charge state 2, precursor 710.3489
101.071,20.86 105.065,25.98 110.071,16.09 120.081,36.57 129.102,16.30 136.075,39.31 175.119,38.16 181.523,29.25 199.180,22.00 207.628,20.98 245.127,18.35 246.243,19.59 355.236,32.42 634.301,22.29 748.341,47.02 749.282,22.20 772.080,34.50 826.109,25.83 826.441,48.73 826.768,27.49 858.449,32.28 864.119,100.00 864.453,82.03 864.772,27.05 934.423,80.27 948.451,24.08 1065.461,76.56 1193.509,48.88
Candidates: {"LLQMWNLC(cam)ADR": "99%"}
Molecular formula: C61H98N18O17S2
Monoisotopic mass: 1418.6799 Da
Precursor error: +2.4 ppm
Bond coverage: 6 of 10
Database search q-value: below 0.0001
Observed mass: 1418.683 Da
Order not shown by the fragments: L7-D10
Identified fragments:
| m/z | ion |
|---|---|
| 175.12 | y1 |
| 634.30 | y5 |
| 748.34 | y6 |
| 934.42 | y7 |
| 1065.46 | y8 |
| 1193.51 | y9 |
| 355.24 | b3 |
| 199.18 | a2 |
| 101.07 | Q immonium |

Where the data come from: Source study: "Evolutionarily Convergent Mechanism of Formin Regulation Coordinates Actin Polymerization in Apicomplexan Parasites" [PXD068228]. Species sampled: Toxoplasma gondii ME49. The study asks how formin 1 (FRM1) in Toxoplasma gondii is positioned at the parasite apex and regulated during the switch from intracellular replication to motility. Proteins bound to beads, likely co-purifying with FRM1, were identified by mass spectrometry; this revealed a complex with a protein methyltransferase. Bead-bound proteins boiled in reducing buffer, partly separated on 12% Bis-Tris gel, Coomassie-stained, excised, reduced, alkylated, trypsin-digested in gel; 2 h C18 nanoLC on Orbitrap Eclipse, data-dependent HCD MS2. Sample conditions: strain: ME49; extract: in-gel tryptic digest. Protease used: trypsin. Measured on Orbitrap Eclipse.